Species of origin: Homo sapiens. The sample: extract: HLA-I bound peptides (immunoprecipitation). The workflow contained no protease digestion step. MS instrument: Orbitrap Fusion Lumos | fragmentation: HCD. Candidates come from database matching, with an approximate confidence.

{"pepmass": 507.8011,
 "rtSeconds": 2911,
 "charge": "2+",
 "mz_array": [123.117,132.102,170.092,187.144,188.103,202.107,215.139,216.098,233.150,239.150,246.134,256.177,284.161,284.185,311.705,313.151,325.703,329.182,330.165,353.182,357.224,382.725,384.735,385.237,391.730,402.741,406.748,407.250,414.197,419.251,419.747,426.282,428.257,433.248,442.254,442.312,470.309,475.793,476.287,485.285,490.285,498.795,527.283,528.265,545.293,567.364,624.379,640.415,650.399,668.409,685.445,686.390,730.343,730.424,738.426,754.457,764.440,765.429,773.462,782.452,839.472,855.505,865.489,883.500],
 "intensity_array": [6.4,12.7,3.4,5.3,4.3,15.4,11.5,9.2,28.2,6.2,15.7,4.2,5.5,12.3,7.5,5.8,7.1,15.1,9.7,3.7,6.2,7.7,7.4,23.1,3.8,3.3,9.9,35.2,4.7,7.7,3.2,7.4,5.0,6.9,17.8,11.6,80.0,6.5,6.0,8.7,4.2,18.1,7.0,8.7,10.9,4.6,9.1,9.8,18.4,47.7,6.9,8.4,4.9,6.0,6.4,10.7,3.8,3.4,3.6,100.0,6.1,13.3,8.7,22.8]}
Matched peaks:
y1: 132.102
internal TN-28: 188.103
y2-18: 215.139
internal TN: 216.098
y2: 233.150
b2-17: 239.150
b2: 256.177
b5^2+: 284.185
internal PTN: 313.151
b6-18^2+: 325.703
y3-18: 329.182
y3-17: 330.165
b3: 357.224
b7-18^2+: 382.725
b7^2+: 391.730
internal PTNT: 414.197
b8-18^2+: 433.248
b8^2+: 442.254
a4: 442.312
b4: 470.309
p-18^2+: 498.795
y5-18: 527.283
y5-17: 528.265
y5: 545.293
b5: 567.364
a6: 640.415
b6-18: 650.399
b6: 668.409
a7: 754.457
b7-18: 764.440
b7-17: 765.429
b7: 782.452
a8: 855.505
b8-18: 865.489
b8: 883.500
Ranked matches: {"VRTLPTNTL": 0.99}
PTMs: none
Formula: C44H79N13O14
Theoretical neutral mass: 1013.5869 Da
Precursor mass error: +0.7 ppm
Share of listed intensity explained: 70%
Bond coverage: 7 of 8
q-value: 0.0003
Observed mass: 1013.588 Da